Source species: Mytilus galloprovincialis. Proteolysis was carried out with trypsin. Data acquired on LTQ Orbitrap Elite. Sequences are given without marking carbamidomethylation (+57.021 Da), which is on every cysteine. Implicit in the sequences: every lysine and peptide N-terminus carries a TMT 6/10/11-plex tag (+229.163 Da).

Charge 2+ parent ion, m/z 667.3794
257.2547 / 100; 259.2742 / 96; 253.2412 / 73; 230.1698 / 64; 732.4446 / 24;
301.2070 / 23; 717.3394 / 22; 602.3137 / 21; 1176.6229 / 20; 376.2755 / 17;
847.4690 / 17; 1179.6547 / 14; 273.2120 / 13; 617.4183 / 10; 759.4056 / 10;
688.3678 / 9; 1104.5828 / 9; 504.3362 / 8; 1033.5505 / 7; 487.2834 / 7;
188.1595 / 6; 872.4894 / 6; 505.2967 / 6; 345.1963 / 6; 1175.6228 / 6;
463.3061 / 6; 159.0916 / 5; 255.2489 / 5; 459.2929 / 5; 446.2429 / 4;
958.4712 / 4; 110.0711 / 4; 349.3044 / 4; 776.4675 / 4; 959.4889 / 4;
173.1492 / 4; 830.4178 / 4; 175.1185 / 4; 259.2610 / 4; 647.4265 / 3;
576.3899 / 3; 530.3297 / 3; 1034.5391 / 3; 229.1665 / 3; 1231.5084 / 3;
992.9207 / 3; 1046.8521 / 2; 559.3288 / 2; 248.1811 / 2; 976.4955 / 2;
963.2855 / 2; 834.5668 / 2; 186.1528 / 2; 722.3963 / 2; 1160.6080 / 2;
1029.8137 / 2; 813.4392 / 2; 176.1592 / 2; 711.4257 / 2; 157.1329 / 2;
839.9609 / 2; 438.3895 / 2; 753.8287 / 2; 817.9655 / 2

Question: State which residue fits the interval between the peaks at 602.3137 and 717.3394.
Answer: The spacing of 115.0257 matches aspartate (D), whose residue mass is 115.0269.

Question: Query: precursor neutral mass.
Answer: Computed: 1332.744 Da. Method: (m/z − 1.00728) × 2.

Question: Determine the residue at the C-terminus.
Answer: K = lysine.

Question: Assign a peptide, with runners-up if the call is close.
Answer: AWN[+0.9840]DIQK, 99%

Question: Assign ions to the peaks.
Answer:
m/z 230.1698: intact tag
m/z 732.4446: y4
m/z 301.2070: b1
m/z 717.3394: b4
m/z 602.3137: b3
m/z 376.2755: y1
m/z 847.4690: y5
m/z 273.2120: a1
m/z 617.4183: y3
m/z 504.3362: y2
m/z 1033.5505: y6
m/z 487.2834: b2
m/z 159.0916: Imm-W
m/z 459.2929: a2
m/z 830.4178: b5